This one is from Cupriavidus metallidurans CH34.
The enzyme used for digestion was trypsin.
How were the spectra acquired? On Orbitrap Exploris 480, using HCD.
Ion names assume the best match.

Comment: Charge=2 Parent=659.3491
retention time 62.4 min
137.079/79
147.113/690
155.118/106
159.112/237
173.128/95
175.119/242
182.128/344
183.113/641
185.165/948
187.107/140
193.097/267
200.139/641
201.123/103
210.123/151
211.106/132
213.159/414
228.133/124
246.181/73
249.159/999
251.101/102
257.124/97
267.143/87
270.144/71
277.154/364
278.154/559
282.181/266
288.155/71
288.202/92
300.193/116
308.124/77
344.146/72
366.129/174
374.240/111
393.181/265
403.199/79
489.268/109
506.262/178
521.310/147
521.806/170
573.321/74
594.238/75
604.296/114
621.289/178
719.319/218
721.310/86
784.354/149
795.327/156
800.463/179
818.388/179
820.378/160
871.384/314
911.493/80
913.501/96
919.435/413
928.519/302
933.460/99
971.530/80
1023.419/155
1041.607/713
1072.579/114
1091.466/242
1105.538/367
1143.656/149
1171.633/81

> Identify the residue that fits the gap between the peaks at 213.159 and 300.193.
They sit 87.034 apart, and that matches serine (S) (residue mass 87.032).

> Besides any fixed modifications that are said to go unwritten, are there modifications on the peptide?
None.

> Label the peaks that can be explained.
{"a2": 185.165, "y1": 147.113, "b2": 213.159, "y8": 919.435, "y10": 1105.538, "b3-H2O": 282.181, "y6": 719.319, "y7": 818.388, "b3": 300.193, "y5": 604.296, "y3": 374.240, "y4": 489.268, "SVT-H2O internal": 270.144, "SVT internal": 288.155}

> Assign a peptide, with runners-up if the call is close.
LVSVTVDDDNLK (prob. 99%)

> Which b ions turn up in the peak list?
b2 and b3.

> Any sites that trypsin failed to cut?
No missed sites.